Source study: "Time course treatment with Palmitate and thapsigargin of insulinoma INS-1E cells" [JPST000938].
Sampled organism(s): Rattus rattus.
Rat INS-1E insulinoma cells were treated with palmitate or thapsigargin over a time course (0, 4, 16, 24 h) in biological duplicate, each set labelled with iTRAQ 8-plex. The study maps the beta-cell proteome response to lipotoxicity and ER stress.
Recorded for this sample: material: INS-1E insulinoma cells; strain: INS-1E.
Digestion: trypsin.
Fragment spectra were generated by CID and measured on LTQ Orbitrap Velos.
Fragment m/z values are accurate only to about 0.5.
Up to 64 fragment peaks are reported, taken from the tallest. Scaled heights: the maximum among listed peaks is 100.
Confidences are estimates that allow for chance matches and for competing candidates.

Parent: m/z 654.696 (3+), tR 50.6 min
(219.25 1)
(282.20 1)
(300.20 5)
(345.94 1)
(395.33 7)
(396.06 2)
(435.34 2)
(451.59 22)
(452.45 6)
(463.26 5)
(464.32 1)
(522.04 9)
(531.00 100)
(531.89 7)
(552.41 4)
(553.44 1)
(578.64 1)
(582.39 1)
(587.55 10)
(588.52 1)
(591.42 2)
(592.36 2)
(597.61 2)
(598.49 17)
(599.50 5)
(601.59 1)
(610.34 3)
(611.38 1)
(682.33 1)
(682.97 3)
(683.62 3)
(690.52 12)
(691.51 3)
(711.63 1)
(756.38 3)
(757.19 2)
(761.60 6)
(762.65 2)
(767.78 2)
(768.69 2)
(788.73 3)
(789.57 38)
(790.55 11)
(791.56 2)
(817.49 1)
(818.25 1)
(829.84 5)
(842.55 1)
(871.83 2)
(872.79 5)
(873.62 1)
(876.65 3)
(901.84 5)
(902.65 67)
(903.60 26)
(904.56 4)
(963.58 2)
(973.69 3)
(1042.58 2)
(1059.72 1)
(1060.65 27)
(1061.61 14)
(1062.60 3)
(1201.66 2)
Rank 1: [iTRAQ8plex]-NGDVVIPSDYFK[iTRAQ8plex] - firm, 99%
Molecular formula: C76[13C]14H140N20[15N]2O26
Theoretical neutral mass: 1961.0720 Da
Explained intensity: 77%
Backbone bonds with an ion: 8 of 11
Protein match: Neogenin (Neo1, P97603)
Observed mass: 1961.066 Da
Residues whose order the peaks leave open: N1-D3, F11-K12
Identified fragments:
598.49 → y2
761.60 → y3
876.65 → y4
963.58 → y5
1060.65 → y6
531.00 → y6 2+
587.55 → y7 2+
591.42 → b3
690.52 → b4
789.57 → b5
902.65 → b6
682.97 → b10 2+
522.04 → y6-H2O 2+
451.59 → y1 or b6 2+
599.50 → y2 isotope
691.51 → b4 isotope
762.65 → y3 isotope
790.55 → b5 isotope
903.60 → b6 isotope
1061.61 → y6 isotope